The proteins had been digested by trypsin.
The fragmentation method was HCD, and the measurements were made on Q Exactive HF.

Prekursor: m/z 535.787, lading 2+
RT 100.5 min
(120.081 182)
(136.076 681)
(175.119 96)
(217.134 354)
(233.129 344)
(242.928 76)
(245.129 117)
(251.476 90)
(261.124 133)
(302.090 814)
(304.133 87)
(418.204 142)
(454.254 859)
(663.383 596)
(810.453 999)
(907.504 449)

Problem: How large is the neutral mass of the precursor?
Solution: 1069.559 Da, where the mass equals 2 times (m/z − 1.00728).

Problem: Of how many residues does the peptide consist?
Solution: It contains 8 residues.

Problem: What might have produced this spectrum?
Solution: YPFEFVLR, probability 99%

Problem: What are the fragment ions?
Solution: immonium F at 120.081, immonium Y at 136.076, y1 at 175.119, internal PF-CO at 217.134, a2 at 233.129, internal PF at 245.129, b2 at 261.124, y7++ at 454.254, y5 at 663.383, y6 at 810.453, y7 at 907.504

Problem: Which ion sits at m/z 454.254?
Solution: m/z 454.254: y7++, the last 7 residues (PFEFVLR), charge 2+.

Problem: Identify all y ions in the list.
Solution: y1, y5, y6 and y7.

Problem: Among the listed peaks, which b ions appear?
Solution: b2.

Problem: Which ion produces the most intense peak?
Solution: The peak at m/z 810.453 is y6: the last 6 residues (FEFVLR), charge 1+.